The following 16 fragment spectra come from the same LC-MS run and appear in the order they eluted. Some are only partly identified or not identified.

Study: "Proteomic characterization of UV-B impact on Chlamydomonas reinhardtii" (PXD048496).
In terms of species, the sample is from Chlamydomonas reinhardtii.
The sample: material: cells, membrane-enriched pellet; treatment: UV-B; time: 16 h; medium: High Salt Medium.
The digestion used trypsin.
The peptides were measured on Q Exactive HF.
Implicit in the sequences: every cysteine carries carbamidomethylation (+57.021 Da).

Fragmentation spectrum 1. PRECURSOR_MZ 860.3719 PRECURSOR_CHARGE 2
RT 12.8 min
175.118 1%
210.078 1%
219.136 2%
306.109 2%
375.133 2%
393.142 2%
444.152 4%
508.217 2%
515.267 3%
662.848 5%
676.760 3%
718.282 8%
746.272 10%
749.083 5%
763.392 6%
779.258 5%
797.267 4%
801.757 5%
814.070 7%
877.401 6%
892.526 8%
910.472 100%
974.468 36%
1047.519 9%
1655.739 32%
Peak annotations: y1 +R = 175.118, y10 = 974.468, b2 +(+27.99)-NY = 306.109, b3 +S = 393.142, b6 +SEH = 746.272, y10-CH4SO = 910.472, b3-H2O = 375.133, a6 = 718.282
Peptide call: (+27.99)-NYSSEHPGEGAM(+15.99)AAVR
Confidence: very low

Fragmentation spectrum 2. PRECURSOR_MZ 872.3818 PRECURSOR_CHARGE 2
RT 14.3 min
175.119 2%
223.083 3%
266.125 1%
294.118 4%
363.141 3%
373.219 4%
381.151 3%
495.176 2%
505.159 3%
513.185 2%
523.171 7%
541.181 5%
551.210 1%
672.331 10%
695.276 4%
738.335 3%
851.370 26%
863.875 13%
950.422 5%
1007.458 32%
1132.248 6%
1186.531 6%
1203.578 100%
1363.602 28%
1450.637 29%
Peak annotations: y1 +R = 175.119, y6 = 695.276, y8 +GV = 851.370, y10 +GV = 1007.458, y12 +PV = 1203.578, y13 +C = 1363.602, y14 +S = 1450.637, b2 +(+27.99)-HG = 223.083, b3 +A = 294.118, b4 +S = 381.151, b5 +C = 541.181, b10 = 950.422, b4-H2O = 363.141, b5-H2O = 523.171, a3 = 266.125, a5 = 513.185, parent-NH3++ = 863.875
Peptide call: (+27.99)-HGASCPVGVGVSCSADR
Confidence: high
Mass error: +1.5 ppm

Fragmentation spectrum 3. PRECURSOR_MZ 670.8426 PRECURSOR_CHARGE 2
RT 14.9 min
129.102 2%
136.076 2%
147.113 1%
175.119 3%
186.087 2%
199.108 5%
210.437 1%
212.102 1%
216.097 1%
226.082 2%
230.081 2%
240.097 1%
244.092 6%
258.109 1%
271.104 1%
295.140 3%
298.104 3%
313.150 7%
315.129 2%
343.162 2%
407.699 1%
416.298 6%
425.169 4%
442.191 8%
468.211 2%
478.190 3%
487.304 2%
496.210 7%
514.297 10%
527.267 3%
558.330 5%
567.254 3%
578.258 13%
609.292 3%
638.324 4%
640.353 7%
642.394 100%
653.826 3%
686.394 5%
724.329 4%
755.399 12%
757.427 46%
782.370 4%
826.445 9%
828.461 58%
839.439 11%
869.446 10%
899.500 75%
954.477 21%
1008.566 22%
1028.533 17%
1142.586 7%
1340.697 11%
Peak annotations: y1 +K = 147.113, y3 +LR = 416.298, y5 +PE = 642.394, y6 +D = 757.427, y7 +A = 828.461, y8 +A = 899.500, y9 +E = 1028.533, y10 +N = 1142.586, b2 +(+27.99)-VA = 199.108, b3 +N = 313.150, b4 +E = 442.191, y1-H2O = 129.102, b3-H2O = 295.140, b4-NH3 = 425.169, b5-NH3 = 496.210, int. AN = 186.087, int. NE-CO = 216.097, int. NE-H2O = 226.082, int. NE = 244.092, int. AAD = 258.109, int. ANE = 315.129
Peptide call: (+27.99)-VANEAADPELRK
Confidence: high
Mass error: -1.9 ppm

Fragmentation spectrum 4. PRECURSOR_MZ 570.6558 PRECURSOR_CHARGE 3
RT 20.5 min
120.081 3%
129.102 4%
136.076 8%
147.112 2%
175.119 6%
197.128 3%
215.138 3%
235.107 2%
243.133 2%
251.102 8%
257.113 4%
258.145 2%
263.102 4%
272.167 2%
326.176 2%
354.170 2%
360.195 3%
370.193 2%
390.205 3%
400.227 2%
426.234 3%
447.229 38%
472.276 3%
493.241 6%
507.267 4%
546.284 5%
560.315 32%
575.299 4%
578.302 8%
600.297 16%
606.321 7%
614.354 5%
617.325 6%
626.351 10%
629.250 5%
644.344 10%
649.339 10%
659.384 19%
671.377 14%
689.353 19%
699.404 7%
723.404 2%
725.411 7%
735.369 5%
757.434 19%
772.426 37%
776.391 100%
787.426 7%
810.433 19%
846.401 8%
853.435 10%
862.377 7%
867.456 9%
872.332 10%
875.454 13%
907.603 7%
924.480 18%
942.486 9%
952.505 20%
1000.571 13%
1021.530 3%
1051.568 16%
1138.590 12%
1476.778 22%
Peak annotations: y1 +R = 175.119, y4 +GTG = 390.205, y5 +G = 447.229, y6 +I = 560.315, y7 +V = 659.384, b5 = 426.234, b9 = 853.435, b10 +V = 952.505, b11 +V = 1051.568, int. PDKSVV = 626.351
Peptide call: ATGPVPDKSVVVIGGTGR
Confidence: high
Mass error: -0.9 ppm

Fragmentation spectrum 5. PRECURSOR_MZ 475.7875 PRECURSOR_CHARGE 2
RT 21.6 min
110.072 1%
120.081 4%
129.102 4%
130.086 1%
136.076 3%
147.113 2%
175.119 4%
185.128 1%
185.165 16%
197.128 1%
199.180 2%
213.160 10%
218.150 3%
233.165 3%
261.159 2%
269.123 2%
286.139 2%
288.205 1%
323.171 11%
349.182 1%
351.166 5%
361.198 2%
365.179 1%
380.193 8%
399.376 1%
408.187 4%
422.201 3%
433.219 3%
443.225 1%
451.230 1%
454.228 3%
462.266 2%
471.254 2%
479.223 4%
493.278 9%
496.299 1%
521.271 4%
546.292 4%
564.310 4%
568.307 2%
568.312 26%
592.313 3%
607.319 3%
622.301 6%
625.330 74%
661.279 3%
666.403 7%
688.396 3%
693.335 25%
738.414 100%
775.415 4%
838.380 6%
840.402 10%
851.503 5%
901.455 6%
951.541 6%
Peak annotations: y1 +K = 147.113, y2 +A = 218.150, y5 +N(-17.03)GV = 471.254, y6 +P = 568.307, y7 +G = 625.330, y8 +L = 738.414, y9 +L = 851.503, b2 +VL = 213.160, y1-H2O = 129.102, y1-NH3 = 130.086, y5-NH3 = 454.228, y8-NH3++ = 361.198, a2 = 185.165, int. PN(-17.03)GV = 351.166, int. LGPN(-17.03) = 365.179, int. PN(-17.03)GVA = 422.201
Peptide call: VLLGPN(-17.03)GVAK
Confidence: moderate

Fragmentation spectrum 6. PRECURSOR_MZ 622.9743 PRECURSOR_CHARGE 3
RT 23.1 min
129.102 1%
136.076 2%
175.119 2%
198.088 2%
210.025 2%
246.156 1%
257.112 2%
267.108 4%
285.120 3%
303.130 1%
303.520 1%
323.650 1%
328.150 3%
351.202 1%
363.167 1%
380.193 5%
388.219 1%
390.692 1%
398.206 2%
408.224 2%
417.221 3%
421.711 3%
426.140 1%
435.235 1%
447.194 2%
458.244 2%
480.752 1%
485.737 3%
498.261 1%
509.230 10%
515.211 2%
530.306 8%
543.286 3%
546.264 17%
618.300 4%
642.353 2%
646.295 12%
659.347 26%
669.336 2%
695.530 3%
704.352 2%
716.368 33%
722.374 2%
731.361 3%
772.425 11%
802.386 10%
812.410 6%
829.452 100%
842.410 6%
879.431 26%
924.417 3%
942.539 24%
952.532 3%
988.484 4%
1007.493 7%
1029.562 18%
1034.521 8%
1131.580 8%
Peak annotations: y1 +R = 175.119, y2 +A = 246.156, y5 +GNE = 546.264, y6 +I = 659.347, y7 +G = 716.368, y8 +Y = 879.431, y9 +Q = 1007.493, b2 +(+27.99)-TH = 267.108, b3 +I = 380.193, b4 +E = 509.230, b5 +H = 646.295, b5++ = 323.650, b8 +ITQ = 988.484, b7-H2O = 842.410, b7-H2O++ = 421.711, b8-H2O++ = 485.737, b14-H2O++ = 802.386, a5 = 618.300, imm. Y = 136.076
Peptide call: (+27.99)-THIEHITQYGIGNEAR
Confidence: high
Mass error: -0.5 ppm

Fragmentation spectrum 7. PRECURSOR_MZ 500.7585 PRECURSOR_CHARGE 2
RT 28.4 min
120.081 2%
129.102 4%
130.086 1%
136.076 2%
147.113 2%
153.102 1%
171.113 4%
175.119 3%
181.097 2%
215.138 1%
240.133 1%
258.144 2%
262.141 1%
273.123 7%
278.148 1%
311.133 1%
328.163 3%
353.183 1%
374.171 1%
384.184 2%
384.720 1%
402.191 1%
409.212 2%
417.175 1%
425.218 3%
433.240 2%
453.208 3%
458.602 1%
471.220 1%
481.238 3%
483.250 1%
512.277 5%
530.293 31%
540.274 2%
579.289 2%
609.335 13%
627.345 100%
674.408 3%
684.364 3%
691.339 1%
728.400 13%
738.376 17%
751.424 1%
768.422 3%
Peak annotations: y1 +K = 147.113, y4 +GTQ = 433.240, y5 +P = 530.293, y6 +P = 627.345, y7 +T = 728.400, b2 +(+27.99)-FP = 273.123, b3 +T = 374.171, b4 +P = 471.220, y1-H2O = 129.102, y1-NH3 = 130.086, y2-NH3 = 258.144, y5-H2O = 512.277, y6-H2O = 609.335, b4-H2O = 453.208, int. TPPG = 353.183, int. PPGTQ = 481.238, imm. F = 120.081
Peptide call: (+27.99)-FPTPPGTQK
Confidence: high
Mass error: -0.1 ppm

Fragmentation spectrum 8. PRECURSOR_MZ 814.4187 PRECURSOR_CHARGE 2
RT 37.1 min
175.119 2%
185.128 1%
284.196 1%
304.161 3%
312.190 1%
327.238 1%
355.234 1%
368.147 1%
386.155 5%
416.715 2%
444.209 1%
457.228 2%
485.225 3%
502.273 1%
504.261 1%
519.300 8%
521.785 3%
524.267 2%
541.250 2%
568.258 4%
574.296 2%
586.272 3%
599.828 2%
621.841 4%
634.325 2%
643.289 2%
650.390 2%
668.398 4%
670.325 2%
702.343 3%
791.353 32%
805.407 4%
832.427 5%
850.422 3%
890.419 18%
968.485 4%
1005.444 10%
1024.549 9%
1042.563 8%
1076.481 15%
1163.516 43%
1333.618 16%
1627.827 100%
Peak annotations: y1 +R = 175.119, y4 +STR = 519.300, y5 +D = 634.325, y7 +PT = 832.427, y7++ = 416.715, y9 +PI = 1042.563, y9++ = 521.785, y11++ +VT = 621.841, b3 +(+27.99)-IED = 386.155, b4 +V = 485.225, b5 +T = 586.272, y4-NH3 = 502.273, y9-H2O = 1024.549, b3-H2O = 368.147, b5-H2O = 568.258, a4 = 457.228, parent-H2O++ = 805.407, parent = 1627.827
Peptide call: (+27.99)-IEDVTPIPTDSTRR
Confidence: high
Mass error: +0.9 ppm

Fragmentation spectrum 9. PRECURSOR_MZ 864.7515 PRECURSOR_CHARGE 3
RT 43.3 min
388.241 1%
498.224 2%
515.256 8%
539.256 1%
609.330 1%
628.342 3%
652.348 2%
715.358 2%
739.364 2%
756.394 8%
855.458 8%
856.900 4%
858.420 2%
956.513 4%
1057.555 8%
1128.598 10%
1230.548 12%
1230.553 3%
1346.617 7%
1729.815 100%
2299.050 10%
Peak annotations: y5 = 515.256, y6 +L = 628.342, y7 +Q = 756.394, y8 +V = 855.458, y9 +T = 956.513, y10 +T = 1057.555, y11 +A = 1128.598, y14++ +DYA = 739.364, b7 = 715.358, b12 = 1230.548, y5-NH3 = 498.224
Peptide call: GSAELKEDDGIDYAATTVQLPGGER
Confidence: high
Mass error: -0.9 ppm

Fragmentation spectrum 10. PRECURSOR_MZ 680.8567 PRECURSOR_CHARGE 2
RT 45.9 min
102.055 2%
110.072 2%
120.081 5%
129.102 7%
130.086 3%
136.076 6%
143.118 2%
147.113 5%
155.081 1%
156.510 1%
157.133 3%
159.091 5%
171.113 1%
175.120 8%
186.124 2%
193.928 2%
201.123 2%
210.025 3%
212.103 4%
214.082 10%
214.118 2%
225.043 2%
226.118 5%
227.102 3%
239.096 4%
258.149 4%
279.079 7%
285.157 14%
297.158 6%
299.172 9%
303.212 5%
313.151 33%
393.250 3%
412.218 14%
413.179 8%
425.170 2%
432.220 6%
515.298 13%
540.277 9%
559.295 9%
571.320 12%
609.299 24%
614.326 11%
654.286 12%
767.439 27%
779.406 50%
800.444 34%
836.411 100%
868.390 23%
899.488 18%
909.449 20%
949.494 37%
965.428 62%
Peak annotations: y1 +K = 147.113, y8 = 836.411, y9 +L = 949.494, b2 +(+27.99)-AN = 214.082, b3 +V = 313.151, b4 +V = 412.218, y1-H2O = 129.102, y1-NH3 = 130.086, a3 = 285.157, int. PGA = 226.118, int. PGAA = 297.158, imm. E = 102.055, imm. Y = 136.076
Peptide call: (+27.99)-ANVVLPGAAYTEK
Confidence: low

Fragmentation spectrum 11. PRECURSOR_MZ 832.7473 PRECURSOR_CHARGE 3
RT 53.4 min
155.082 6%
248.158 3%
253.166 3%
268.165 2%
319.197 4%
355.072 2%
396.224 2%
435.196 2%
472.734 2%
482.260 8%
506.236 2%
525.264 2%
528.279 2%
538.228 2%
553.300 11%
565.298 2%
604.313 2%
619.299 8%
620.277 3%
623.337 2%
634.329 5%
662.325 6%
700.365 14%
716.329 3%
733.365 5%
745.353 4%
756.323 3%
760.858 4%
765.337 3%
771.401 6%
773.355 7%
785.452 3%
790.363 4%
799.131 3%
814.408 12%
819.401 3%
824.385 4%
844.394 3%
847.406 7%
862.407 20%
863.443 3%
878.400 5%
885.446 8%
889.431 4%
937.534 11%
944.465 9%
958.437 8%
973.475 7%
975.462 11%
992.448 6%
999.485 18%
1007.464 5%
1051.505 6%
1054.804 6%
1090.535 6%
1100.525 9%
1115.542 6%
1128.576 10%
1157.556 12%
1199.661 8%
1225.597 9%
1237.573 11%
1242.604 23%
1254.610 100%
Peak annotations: y2 +TK = 248.158, y3 +A = 319.197, y4 +Y = 482.260, y5 +A = 553.300, y6 +F = 700.365, y7 +A = 771.401, y8 +N = 885.446, y9 +N = 999.485, y10 +T = 1100.525, y11 +G = 1157.556, y12 +P = 1254.610, b2 +GP = 155.082, b3 +L = 268.165, b4 +Q = 396.224, b9 = 944.465, b9++ = 472.734, b11 +LA = 1128.576, y12-NH3 = 1237.573, y12-NH3++ = 619.299, b8-NH3 = 790.363, b12-NH3 = 1225.597, int. LSD(-18.01)H = 435.196
Peptide call: GPLQNLSD(-18.01)HLANPGTNNAFAYATK
Confidence: moderate
Other candidates: GPLQNLS(-18.01)DHLANPGTNNAFAYATK [very low]

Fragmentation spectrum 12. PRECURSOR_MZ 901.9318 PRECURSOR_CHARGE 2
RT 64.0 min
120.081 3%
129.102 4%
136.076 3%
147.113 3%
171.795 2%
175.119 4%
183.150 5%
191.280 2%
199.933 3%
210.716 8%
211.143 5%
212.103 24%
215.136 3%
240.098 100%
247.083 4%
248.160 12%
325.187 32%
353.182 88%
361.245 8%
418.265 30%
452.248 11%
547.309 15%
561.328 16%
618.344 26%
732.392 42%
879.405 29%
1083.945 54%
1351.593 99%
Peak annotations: y1 +K = 147.113, y2 +T = 248.160, y3 +L = 361.245, y4 +G = 418.265, y5 +E = 547.309, y6 +A = 618.344, y7 +N = 732.392, y12 = 1351.593, b2 +(+27.99)-NP = 240.098, b3 +L = 353.182, b4 +V = 452.248, y1-H2O = 129.102, a2 = 212.103, a3 = 325.187, int. PL-CO = 183.150, int. PL = 211.143, imm. F = 120.081
Peptide call: (+27.99)-NPLVNNDFENAEGLTK
Confidence: high
Mass error: +0.4 ppm

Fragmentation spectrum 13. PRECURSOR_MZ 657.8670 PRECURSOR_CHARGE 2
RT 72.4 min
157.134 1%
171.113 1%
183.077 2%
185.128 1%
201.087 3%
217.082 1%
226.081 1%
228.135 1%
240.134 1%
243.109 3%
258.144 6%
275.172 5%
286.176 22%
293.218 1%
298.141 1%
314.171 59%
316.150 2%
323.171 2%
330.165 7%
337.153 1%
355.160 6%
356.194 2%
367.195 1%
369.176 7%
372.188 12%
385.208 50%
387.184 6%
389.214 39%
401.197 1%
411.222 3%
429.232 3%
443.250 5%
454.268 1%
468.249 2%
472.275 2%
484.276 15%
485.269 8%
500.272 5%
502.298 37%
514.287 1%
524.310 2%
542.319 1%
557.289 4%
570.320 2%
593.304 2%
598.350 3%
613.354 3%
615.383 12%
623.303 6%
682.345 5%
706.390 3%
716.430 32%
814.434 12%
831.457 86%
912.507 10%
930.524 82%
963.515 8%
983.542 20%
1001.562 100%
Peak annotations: y2 +QK = 275.172, y3 +N = 389.214, y4 +L = 502.298, y5 +I = 615.383, y6 +T = 716.430, y7 +D = 831.457, y8 +V = 930.524, y9 +A = 1001.562, b2 +(+27.99)-TA = 201.087, b3 +I = 314.171, b4 +A = 385.208, b5 +V = 484.276, y2-NH3 = 258.144, y3-NH3 = 372.188, y4-NH3 = 485.269, y5-NH3 = 598.350, y7-NH3 = 814.434, y8-H2O = 912.507, y9-H2O = 983.542, b2-H2O = 183.077, b4-H2O = 367.195, b7-H2O = 682.345, a3 = 286.176, int. AI-CO = 157.134, int. AV = 171.113, int. AI = 185.128, int. DT = 217.082, int. LN = 228.135, int. NQ = 243.109, int. VDT-H2O = 298.141, int. VDT = 316.150, int. DTI = 330.165, int. LNQ = 356.194, int. VDTI = 429.232, int. DTIL = 443.250
Peptide call: (+27.99)-TAIAVDTILNQK
Confidence: high
Mass error: +0.3 ppm

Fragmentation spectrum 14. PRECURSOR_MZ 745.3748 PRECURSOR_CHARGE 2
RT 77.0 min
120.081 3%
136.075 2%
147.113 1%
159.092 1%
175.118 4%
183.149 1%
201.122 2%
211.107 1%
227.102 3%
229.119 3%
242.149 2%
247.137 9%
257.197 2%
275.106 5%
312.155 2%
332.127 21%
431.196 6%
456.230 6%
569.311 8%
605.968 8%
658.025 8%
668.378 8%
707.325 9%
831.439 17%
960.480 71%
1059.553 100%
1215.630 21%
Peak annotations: y1 +R = 175.118, y4 +SGH = 456.230, y5 +L = 569.311, y6 +V = 668.378, y7 +Y = 831.439, y8 +E = 960.480, y9 +V = 1059.553, y11 +GV = 1215.630, b2 +(+27.99)-M(+15.99)V = 275.106, b3 +G = 332.127, b4 +V = 431.196, b2-CH4SO = 211.107, int. LS = 201.122, int. VE = 229.119, imm. Y = 136.075
Peptide call: (+27.99)-M(+15.99)VGVVEYVLSGHR
Confidence: high
Mass error: -3.0 ppm

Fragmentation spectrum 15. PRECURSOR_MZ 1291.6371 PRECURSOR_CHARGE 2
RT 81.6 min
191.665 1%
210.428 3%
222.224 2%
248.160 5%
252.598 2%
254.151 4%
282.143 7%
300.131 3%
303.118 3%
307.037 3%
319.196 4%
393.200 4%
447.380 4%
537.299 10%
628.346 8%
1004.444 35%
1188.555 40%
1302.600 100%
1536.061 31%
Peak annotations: y2 +TK = 248.160, y3 +A = 319.196, y5 +AF = 537.299, b3 +(+27.99)-GPV = 282.143, b9 = 1004.444, b11 +LA = 1188.555, b12 +N = 1302.600, a3 = 254.151, int. NNA = 300.131
Peptide call: (+27.99)-GPVQNLDDHLANPTVNNAFAFATK
Confidence: very low

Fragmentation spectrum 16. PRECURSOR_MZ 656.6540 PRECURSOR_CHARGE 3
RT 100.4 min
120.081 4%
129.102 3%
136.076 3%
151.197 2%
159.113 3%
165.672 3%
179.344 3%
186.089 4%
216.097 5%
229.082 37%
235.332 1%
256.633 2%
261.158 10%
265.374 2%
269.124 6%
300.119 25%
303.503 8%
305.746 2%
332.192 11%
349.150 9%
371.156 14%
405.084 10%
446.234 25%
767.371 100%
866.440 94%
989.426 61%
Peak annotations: y2 +NK = 261.158, y3 +A = 332.192, y4 +N = 446.234, y7 +SAY = 767.371, y8 +V = 866.440, b2 +(+27.99)-EA = 229.082, b3 +A = 300.119, b4 +A = 371.156, b10 = 989.426, y1-H2O = 129.102, int. AN = 186.089, int. NT = 216.097, int. AYN = 349.150, imm. F = 120.081, imm. Y = 136.076
Peptide call: (+27.99)-EAAANTAFNAIVSAYNANK
Confidence: high
Mass error: +0.9 ppm